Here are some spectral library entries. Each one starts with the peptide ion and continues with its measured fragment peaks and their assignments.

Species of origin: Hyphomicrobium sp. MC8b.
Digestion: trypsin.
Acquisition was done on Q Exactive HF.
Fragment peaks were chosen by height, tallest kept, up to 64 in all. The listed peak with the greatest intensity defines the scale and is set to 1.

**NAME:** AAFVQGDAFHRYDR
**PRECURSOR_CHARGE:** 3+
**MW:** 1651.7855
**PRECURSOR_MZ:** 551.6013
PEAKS
115.086=0.142 <a2>
120.081=1.000 <F immonium>
124.038=0.056
129.102=0.775
130.086=0.048
136.075=0.124 <Y immonium>
141.102=0.259
143.081=0.074 <b2>
143.118=0.344
147.112=0.129
157.097=0.127
158.092=0.042 <y1-17>
169.061=0.035
169.096=0.127
171.112=0.115
175.118=0.688 <y1>
185.164=0.041
186.124=0.036
186.197=0.035
191.117=0.052
197.129=0.040
199.179=0.117
212.458=0.185
213.087=0.041
215.138=0.178
219.148=0.171
225.042=0.039
226.118=0.047
234.143=0.044
239.094=0.130
243.133=0.109
290.147=0.139 <b3>
333.187=0.046
365.181=0.041 <y5-17^2>
374.249=0.172
386.203=0.056
438.230=0.039
453.206=0.041 <y3>
482.741=0.305 <y7^2>
489.278=0.279
529.251=0.060
569.268=0.043
617.331=0.063
623.780=0.045 <y10-18^2>
624.283=0.062 <y10-17^2>
632.797=0.133 <y10^2>
643.347=0.159
682.324=0.112 <b12^2>
707.348=0.058
714.385=0.120
718.376=0.220
729.346=0.046 <y5-17>
746.381=0.270 <y5>
747.372=0.141
778.380=0.112
790.359=0.065
811.435=0.127
833.410=0.265
874.466=0.071
875.454=0.118
946.480=0.191 <y7-18>
Match confidence: 99%

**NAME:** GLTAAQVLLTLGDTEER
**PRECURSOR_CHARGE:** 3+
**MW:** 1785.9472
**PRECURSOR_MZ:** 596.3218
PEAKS
129.102=0.111
130.065=0.076
136.076=0.110
143.082=0.031 <internal AA>
143.118=0.600 <a2>
145.097=0.040 <internal TA-28>
155.082=0.040 <internal TA-18>
158.093=0.082 <y1-17>
159.092=0.082
169.134=0.033
171.113=0.197 <b2>
173.092=0.112 <internal TA>
173.129=0.094
175.118=0.485 <y1>
183.113=0.032
187.144=0.231 <internal LT-28>
197.128=0.114 <internal LT-18>
200.102=0.178 <internal AQ>
201.123=0.037
213.158=0.042 <internal VL>
215.139=0.109 <internal LT>
226.119=0.030 <internal TAA-18>
226.155=0.030
228.133=0.044 <internal QV>
244.130=0.029 <internal TAA>
254.149=0.197 <b3-18>
261.156=0.035
269.126=0.033
271.140=0.104 <internal AAQ>
272.162=0.097 <b3>
287.135=0.098 <y2-17>
297.193=0.038
299.171=0.081 <internal AQV>
304.160=0.338 <y2>
310.212=0.070
325.187=0.098 <b4-18>
341.218=0.029 <internal QVL>
343.197=0.034 <b4>
372.186=0.073 <internal TAAQ>
396.222=0.075 <b5-18>
433.204=0.035 <y3>
453.245=0.036
471.254=0.068
516.237=0.034 <y4-18>
524.280=0.094 <b6-18>
534.251=0.590 <y4>
566.328=0.039
584.343=0.034
623.348=0.183
641.362=0.076 <b7>
649.279=0.200 <y5>
688.287=0.038 <y6-18>
689.278=0.036 <y6-17>
706.298=1.000 <y6>
736.435=0.113 <b8-18>
737.424=0.031 <b8-17>
819.380=0.341 <y7>
902.422=0.033 <y8-18>
920.432=0.393 <y8>
1015.501=0.086 <y9-18>
1033.516=0.261 <y9>
1128.584=0.076 <y10-18>
1146.595=0.146 <y10>
1245.681=0.029 <y11>
Match confidence: 99%

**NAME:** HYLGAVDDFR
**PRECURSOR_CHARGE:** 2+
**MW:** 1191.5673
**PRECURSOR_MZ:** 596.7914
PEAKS
83.061=0.024
84.045=0.128
84.081=0.215
86.097=0.508 <L/I immonium>
87.056=0.044
93.046=0.027
101.071=0.260 <internal GA-28>
102.056=0.022
110.072=1.000 <H immonium>
112.087=0.074 <R-17 immonium>
115.050=0.095
115.087=0.026
120.081=0.157 <F immonium>
129.066=0.051 <internal GA>
129.102=0.309
130.065=0.067
130.087=0.061
132.078=0.059
133.044=0.025
136.076=0.190 <Y immonium>
138.066=0.078
143.118=0.026 <internal LG-28>
147.113=0.075
158.093=0.062 <y1-17>
159.077=0.021
159.092=0.046
171.113=0.046 <internal LG>
173.129=0.097
175.119=0.246 <y1>
183.113=0.064
185.165=0.064
190.097=0.021
199.180=0.153
200.139=0.022
201.123=0.075
203.067=0.025
213.160=0.055
213.611=0.022
227.176=0.089
228.113=0.126
228.135=0.021 <internal GAV>
235.108=0.026
242.150=0.025 <internal LGA>
243.108=0.133
244.167=0.027
245.125=0.023
249.160=0.026
273.135=0.471 <a2>
283.178=0.070
297.155=0.025
301.130=0.350 <b2>
314.182=0.021
322.188=0.754 <y2>
342.178=0.053
354.213=0.026
396.203=0.256 <b3-18>
426.245=0.023
435.202=0.046
437.214=0.103 <y3>
717.373=0.193
729.422=0.026
779.368=0.137 <y7>
892.454=0.279 <y8>
1055.522=0.120 <y9>
Match confidence: 99%

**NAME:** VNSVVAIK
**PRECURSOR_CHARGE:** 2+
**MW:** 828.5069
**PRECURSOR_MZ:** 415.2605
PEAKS
70.066=0.138
72.081=1.000 <V immonium>
73.047=0.032
74.061=0.037
84.045=0.042
84.081=0.109 <K-17 immonium>
86.097=0.560 <L/I immonium>
87.056=0.034 <N immonium>
91.058=0.041
104.053=0.014
110.071=0.040
127.086=0.019
129.102=0.192 <y1-18>
130.065=0.092
130.086=0.083 <y1-17>
136.076=0.032
143.118=0.013 <internal VA-28>
147.113=0.190 <y1>
157.133=0.391 <internal AI-28>
159.092=0.017
159.113=0.018 <internal SV-28>
169.096=0.091 <internal SV-18>
171.113=0.047 <internal VA>
175.119=0.065
185.128=0.119 <internal AI>
186.125=0.035 <a2>
187.108=0.073 <internal SV>
197.091=0.067 <b2-17>
197.127=0.014
201.087=0.013
202.082=0.037 <internal NS>
204.134=0.096
213.176=0.040
214.118=0.054 <b2>
242.151=0.061
256.129=0.016
260.196=0.096 <y2>
268.167=0.015 <internal SVV-18>
283.139=0.057 <b3-18>
284.122=0.013 <b3-17>
286.175=0.078 <internal SVV>
301.149=0.080 <b3>
315.167=0.050
331.234=0.101 <y3>
333.177=0.030
337.186=0.014
339.203=0.016
344.978=0.056
355.198=0.042
357.213=0.073 <y7-17^2>
383.194=0.014 <b4-17>
385.181=0.014
400.218=0.018 <b4>
404.214=0.053
430.301=0.086 <y4>
453.247=0.016
454.230=0.037
471.254=0.017
529.370=0.014 <y5>
532.261=0.016
574.312=0.034
616.394=0.045
645.350=0.043
730.443=0.016 <y7>
Match confidence: 99%

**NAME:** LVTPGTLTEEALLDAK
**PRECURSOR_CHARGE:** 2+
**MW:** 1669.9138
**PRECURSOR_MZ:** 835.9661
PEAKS
120.081=0.216
129.102=0.380 <y1-18>
130.086=0.090 <y1-17>
136.076=0.126
147.112=0.280 <y1>
155.081=0.240 <internal PG>
169.133=0.094
170.092=0.155
171.112=0.177 <internal TP-28>
175.119=0.244
185.165=1.000 <a2>
187.144=0.113 <internal TL-28>
199.108=0.062 <internal TP>
199.179=0.214
201.123=0.265 <y2-17>
212.103=0.137
213.159=0.818 <b2>
215.139=0.094 <internal TL>
218.096=0.154
218.150=0.580 <y2>
238.117=0.253 <internal TPG-18>
246.091=0.060
256.129=0.421 <internal TPG>
305.139=0.062
314.208=0.142 <b3>
333.175=0.286 <y3>
339.166=0.101
341.217=0.112
345.104=0.118
351.203=0.114
359.172=0.141
431.178=0.060 <internal TEEA>
446.260=0.212 <y4>
452.252=0.188
470.257=0.090 <internal PGTLT>
482.263=0.112
544.258=0.104
559.344=0.141 <y5>
630.380=0.245 <y6>
679.364=0.203 <y13^2>
728.344=0.118
758.409=0.176
759.419=0.258 <y7>
780.433=0.131
781.373=0.115
799.377=0.220
888.466=0.321 <y8>
912.473=0.188
932.477=0.254
989.513=0.619 <y9>
990.505=0.262
1045.565=0.245
1046.554=0.104
1102.590=0.259 <y10>
1108.557=0.060
1140.578=0.131
1169.542=0.100
1201.680=0.215
1203.647=0.158 <y11>
1240.587=0.113
1260.658=0.286 <y12>
1310.617=0.128
1311.615=0.167
1357.722=0.332 <y13>
Match confidence: 99%

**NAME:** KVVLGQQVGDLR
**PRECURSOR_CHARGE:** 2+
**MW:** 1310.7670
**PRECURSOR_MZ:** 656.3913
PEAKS
101.071=0.038 <Q immonium>
101.108=0.084 <a1>
104.053=0.030
110.071=0.039
112.087=0.024 <R-17 immonium>
126.054=0.021
129.102=0.941
130.086=0.025
136.076=0.027
138.644=0.027
158.092=0.032 <y1-17>
171.149=0.024 <internal VV-28>
175.119=0.244 <y1>
183.149=0.292
185.164=0.084 <internal VL-28>
195.075=0.035
197.165=0.084
199.144=0.029 <internal VV>
200.176=0.040 <a2>
204.134=0.078
210.160=0.083 <b2-18>
211.143=0.074 <b2-17>
212.691=0.101
213.158=0.023 <internal VL>
223.071=0.022
228.134=0.023 <internal QV>
228.171=0.090 <b2>
271.175=0.035 <y2-17>
288.203=1.000 <y2>
299.245=0.033 <a3>
309.228=0.097 <b3-18>
314.145=0.028 <internal GQQ>
327.240=0.073 <b3>
412.329=0.037 <a4>
440.323=0.028 <b4>
460.250=0.033 <y4>
559.321=0.045 <y5>
687.375=0.082 <y6>
706.321=0.031
815.430=0.035 <y7>
855.438=0.038 <y8-17>
872.459=0.507 <y8>
985.544=0.394 <y9>
1084.608=0.455 <y10>
1183.670=0.109 <y11>
Match confidence: 99%